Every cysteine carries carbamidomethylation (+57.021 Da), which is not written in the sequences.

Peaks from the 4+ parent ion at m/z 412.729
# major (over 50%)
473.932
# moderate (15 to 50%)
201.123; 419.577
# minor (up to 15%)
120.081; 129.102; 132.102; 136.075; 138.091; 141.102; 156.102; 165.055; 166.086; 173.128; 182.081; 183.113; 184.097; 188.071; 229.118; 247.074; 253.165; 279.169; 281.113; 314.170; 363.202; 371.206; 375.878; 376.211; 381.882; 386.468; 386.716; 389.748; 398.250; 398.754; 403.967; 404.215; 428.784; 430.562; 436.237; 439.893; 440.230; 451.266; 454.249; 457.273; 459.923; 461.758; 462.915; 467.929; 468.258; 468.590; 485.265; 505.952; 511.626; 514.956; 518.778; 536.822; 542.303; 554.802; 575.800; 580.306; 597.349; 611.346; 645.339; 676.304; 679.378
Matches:
#1 DLLRNNSRVERLY (99%)
Mods: none
Theoretical neutral mass: 1646.8853 Da
Share of listed intensity explained: 59%
Bonds covered: 10 of 12
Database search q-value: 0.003
Source protein: Eukaryotic translation initiation factor 3 subunit A (EIF3A, Q14152)
Protein positions: 162-174
Species: Homo sapiens
Neutral mass: 1646.887 Da
Residues whose order the peaks leave open: S7-R8, R11-L12
Peak labels:
| m/z | ion |
|---|---|
| 182.081 | y1 +Y |
| 451.266 | y3 +RL |
| 580.306 | y4 +E |
| 679.378 | y5 +V |
| 461.758 | y7^2 +SR |
| 518.778 | y8^2 +N |
| 575.800 | y9^2 +N |
| 436.237 | y10^3 +R |
| 473.932 | y11^3 +L |
| 511.626 | y12^3 +L |
| 229.118 | b2 +DL |
| 485.265 | b8^2 |
| 645.339 | y10-NH3^2 |
| 201.123 | a2 |
| 136.075 | Imm-Y |

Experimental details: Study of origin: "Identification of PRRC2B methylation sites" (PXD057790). The sample material stems from Homo sapiens. Experimental condition: strain: HEK 293T; extract: chymotrypsin digest. The proteins had been digested by chymotrypsin. The peptide ions were fragmented by HCD; the mass spectrometer was Q Exactive.